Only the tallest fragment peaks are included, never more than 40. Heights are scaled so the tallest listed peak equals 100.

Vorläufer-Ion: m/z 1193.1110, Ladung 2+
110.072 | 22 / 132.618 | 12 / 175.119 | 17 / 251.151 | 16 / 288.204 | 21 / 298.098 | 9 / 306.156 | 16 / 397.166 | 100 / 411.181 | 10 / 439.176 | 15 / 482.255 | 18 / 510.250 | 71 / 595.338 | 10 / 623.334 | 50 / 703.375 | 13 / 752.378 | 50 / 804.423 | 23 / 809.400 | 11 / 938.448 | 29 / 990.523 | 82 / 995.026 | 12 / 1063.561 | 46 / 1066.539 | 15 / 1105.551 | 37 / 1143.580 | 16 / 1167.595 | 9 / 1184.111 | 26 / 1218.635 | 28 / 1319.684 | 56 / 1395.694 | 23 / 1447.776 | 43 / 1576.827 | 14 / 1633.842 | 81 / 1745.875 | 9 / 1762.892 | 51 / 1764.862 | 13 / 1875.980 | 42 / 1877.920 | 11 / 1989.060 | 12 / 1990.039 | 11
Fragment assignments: 175.119 = y1 +R; 288.204 = y2 +L; 703.375 = y6; 804.423 = y7 +T; 990.523 = y9 +SV; 1105.551 = y10 +D; 1218.635 = y11 +I; 1319.684 = y12 +T; 1447.776 = y13 +K; 1576.827 = y14 +E; 1633.842 = y15 +G; 1762.892 = y16 +E; 1875.980 = y17 +L; 1989.060 = y18 +L; 995.026 = y18++; 1063.561 = y19++ +H; 1143.580 = y20++ +C[+57.0215]; 397.166 = b3 +VC[+57.0215]H; 510.250 = b4 +L; 623.334 = b5 +L; 752.378 = b6 +E; 809.400 = b7 +G; 938.448 = b8 +E; 1066.539 = b9 +K; 1167.595 = b10 +T; 1395.694 = b12 +ID; 482.255 = a4; 595.338 = a5; 1184.111 = p-H2O++; 251.151 = int HL; 298.098 = int C[+57.0215]H; 411.181 = int C[+57.0215]HL; 110.072 = immonium H
Candidate peptides: {"VC[+57.0215]HLLEGEKTIDSVTSAQELR": "99%"}
Elemental formula: C100H169N29O36S; Calculated mass: 2384.2006 Da; Backbone bonds with an ion: 16 of 20; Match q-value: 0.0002; Source protein: Insulin receptor (INSR, P06213); Protein positions: 338-358

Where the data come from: The sample derives from Homo sapiens. The study asks whether phenylalanine impairs insulin signalling by modifying the insulin receptor. FLAG-tagged insulin receptor was expressed in HepG2 cells grown without or with methyl-phenylalanine, immunoprecipitated and analysed by LC-MS/MS to detect phenylalanylation of lysine 1057/1079 of the receptor beta chain. Sample conditions: strain: HepG2; material: cells; genotype: ectopic expression of FLAG-tagged insulin receptor; extract: anti-FLAG immunoprecipitation of insulin receptor, on-bead trypsin digest. Enzyme: trypsin. Setup: Orbitrap Fusion Lumos, HCD.